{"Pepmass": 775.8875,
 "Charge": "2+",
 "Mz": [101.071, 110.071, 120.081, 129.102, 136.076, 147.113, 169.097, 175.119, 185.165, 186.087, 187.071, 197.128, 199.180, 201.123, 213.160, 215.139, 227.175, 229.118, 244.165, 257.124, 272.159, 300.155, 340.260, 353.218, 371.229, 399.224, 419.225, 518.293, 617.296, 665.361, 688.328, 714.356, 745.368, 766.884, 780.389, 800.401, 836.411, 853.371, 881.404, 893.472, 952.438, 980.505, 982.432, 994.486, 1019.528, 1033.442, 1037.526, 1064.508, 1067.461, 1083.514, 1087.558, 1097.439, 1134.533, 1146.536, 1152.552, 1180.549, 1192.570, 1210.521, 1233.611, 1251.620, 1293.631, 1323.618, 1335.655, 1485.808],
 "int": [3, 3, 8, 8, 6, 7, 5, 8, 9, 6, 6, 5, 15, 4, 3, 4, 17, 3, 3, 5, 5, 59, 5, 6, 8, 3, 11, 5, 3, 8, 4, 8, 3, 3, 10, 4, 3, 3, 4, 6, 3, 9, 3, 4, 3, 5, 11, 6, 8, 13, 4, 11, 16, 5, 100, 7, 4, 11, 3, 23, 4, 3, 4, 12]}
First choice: ADLVN(+0.98)GSLDFVNSAK
Reliability: 99%
Modified residues: deamidation on N5 | Elemental formula: C67H107N17O25 | Matched intensity: 58% | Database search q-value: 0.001 | Protein: Nuclear pore complex protein Nup43a (NbNup43a, W6JJA8) | Location: 113-127 | Measured neutral mass: 1549.760 Da | Stretches of unproven order: A1-D2, N12-A14
Annotation:
imm F: 120.081
y1-H2O: 129.102
y1: 147.113
internal LV-CO: 185.165
b2: 187.071
y2-NH3: 201.123
internal LV: 213.160
internal DL: 229.118
a3: 272.159
b3: 300.155
a4: 371.229
b4: 399.224
y4: 419.225
y5: 518.293
y6: 665.361
precursor-H2O++: 766.884
y7: 780.389
y8: 893.472
y9: 980.505
y10: 1037.526
y11-H2O: 1134.533
y11: 1152.552
y12-H2O: 1233.611
y12: 1251.620

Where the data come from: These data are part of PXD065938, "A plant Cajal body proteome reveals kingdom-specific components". The sample under study is from Nicotiana benthamiana. Experimental condition: material: leaf nuclear fractions and isolated Cajal bodies; extract: fluorescence-activated sorted nuclei and particles, crosslink reversed; method: label-free, Orbitrap Exploris 480, top20 HCD; pooled peak list. The proteins were cleaved with trypsin. The software merged each recognised isotope cluster into one peak at charge 1.